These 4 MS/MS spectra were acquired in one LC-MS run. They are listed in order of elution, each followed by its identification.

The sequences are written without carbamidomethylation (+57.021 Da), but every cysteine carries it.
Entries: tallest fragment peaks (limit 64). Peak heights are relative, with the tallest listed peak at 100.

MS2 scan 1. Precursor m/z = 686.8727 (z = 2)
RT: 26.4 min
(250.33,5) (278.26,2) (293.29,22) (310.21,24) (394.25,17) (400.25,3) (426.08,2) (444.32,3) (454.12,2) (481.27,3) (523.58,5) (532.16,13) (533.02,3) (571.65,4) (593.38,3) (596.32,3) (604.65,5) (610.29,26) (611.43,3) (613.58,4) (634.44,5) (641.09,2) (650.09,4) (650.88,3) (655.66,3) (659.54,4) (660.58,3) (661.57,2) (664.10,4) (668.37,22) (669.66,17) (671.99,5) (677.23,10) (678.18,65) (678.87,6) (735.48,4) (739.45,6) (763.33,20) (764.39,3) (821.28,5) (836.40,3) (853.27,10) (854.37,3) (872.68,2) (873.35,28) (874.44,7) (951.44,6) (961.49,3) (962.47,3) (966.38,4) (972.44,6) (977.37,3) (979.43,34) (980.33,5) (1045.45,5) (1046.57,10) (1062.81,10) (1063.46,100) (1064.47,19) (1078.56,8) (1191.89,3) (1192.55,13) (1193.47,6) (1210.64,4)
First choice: FR[+6.0201]PLNESEVNR[+6.0201], 99%
Bond coverage: 8 of 10
Precursor neutral mass: 1371.731 Da
Residues whose order the peaks leave open: F1-R2, S7-E8
Annotation: b2 (310.21), y3 (394.25), y9(2+) (532.16), y5 (610.29), y5 M+1 (611.43), b5 (634.44), p-H2O(2+) (678.18), y6 (739.45), b6 (763.33), b6 M+1 (764.39), y7-NH3 (836.40), y7 (853.27), y7 M+1 (854.37), a8 (951.44), b8-H2O (961.49), b8-NH3 (962.47), y8 (966.38), b8 (979.43), b8 M+1 (980.33), y9-H2O (1045.45), y9-NH3 (1046.57), y9 (1063.46), y9 M+1 (1064.47), b9 (1078.56), b10 (1192.55), b10 M+1 (1193.47)

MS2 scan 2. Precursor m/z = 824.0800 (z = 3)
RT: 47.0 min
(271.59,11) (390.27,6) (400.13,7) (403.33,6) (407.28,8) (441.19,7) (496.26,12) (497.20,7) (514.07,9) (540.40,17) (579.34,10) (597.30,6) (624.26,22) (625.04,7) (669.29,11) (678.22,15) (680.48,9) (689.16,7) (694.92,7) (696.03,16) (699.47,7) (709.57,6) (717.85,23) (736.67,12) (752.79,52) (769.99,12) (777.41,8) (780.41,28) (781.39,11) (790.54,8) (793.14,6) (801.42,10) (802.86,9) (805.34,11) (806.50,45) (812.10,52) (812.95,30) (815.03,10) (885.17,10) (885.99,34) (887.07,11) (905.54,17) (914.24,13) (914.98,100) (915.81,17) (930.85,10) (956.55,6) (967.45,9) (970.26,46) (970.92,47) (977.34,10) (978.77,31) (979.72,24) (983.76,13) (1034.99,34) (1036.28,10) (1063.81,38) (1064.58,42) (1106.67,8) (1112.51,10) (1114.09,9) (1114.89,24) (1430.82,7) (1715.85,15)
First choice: GGQTGLQGPGLSVSGPQGHLESESGK[+6.0201], 90%
Bond coverage: 8 of 25
Precursor neutral mass: 2469.218 Da
Residues whose order the peaks leave open: G2-Q3, G5-L6, Q7-G8, P9-L11, V13-H19, L20-K26
Annotation: b6-H2O or y5-NH3 (496.26), b6 (514.07), b7-H2O or y6-H2O (624.26), b8 (699.47), y14(2+) (709.57), y15(2+) (752.79), y25(3+) (805.34), y19(2+) or b20(2+) (914.98), y20(2+) (978.77), y22(2+) (1063.81), y23(2+) (1114.89), b19 (1715.85)

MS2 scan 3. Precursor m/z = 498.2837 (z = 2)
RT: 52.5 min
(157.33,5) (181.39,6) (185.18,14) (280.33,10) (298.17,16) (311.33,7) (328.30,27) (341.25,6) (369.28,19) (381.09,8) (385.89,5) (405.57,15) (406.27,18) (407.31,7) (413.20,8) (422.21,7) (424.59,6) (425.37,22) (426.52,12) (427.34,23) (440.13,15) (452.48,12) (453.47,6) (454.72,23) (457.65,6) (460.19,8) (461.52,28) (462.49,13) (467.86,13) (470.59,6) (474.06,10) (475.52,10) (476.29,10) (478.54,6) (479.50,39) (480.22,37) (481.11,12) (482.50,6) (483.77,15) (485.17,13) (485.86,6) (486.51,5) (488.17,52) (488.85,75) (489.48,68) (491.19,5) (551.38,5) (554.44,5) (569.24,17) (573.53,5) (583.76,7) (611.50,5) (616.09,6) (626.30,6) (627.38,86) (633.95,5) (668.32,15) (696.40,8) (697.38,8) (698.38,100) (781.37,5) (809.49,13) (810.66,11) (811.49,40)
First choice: SPIAEAVFR[+6.0201], 99%
Bond coverage: 6 of 8
Precursor neutral mass: 994.553 Da
Residues whose order the peaks leave open: E5-A6, F8-R9
Annotation: b2 (185.18), b3 (298.17), y2 (328.30), b4 (369.28), y7(2+) (406.27), y3 (427.34), y8(2+) (454.72), b5-H2O (480.22), b5-H2O M+1 (481.11), p-H2O(2+) (488.85), b6-H2O (551.38), b6 (569.24), y5 (627.38), b7 (668.32), y6 (698.38), y7 (811.49)

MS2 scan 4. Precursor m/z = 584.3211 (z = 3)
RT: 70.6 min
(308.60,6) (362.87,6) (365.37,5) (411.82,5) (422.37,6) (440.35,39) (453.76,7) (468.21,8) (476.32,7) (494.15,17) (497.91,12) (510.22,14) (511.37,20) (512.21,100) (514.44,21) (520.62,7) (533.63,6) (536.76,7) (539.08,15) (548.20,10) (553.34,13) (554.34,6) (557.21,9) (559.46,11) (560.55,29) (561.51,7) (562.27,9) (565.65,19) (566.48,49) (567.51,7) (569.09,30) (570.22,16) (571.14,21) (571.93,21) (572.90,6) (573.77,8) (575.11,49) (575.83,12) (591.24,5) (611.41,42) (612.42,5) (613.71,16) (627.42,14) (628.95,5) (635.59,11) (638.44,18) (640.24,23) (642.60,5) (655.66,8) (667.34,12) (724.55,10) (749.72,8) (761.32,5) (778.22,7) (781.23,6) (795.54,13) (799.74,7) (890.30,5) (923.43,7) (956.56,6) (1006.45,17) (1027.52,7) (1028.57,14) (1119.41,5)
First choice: K[+6.0201]YGISLCQAILDETK[+6.0201], 99%
Bond coverage: 7 of 14
Precursor neutral mass: 1749.941 Da
Residues whose order the peaks leave open: K1-I4, S5-C7, D12-E13, T14-K15
Annotation: y6(2+) (362.87), y3-H2O (365.37), a4 (440.35), b4 (468.21), b9(2+) (514.44), b10(2+) (571.14), y5 (611.41), y5 M+1 (612.42), b11(2+) (627.42), y11(2+) (642.60), y6 (724.55), b13(2+) (749.72), y7 (795.54), y8 (923.43), b8 (956.56), b9 (1027.52)

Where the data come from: The material is from Mus musculus. Conditions of this sample: strain: TtT/GF; material: cultured cells; silac mix: vehicle (light) and SB431542 TGFβ receptor I inhibitor (heavy); fraction: fraction 10. Proteins were proteolysed with trypsin. The measurements were made on LTQ Orbitrap. Fragments were measured at unit resolution, so match them within 0.5 m/z.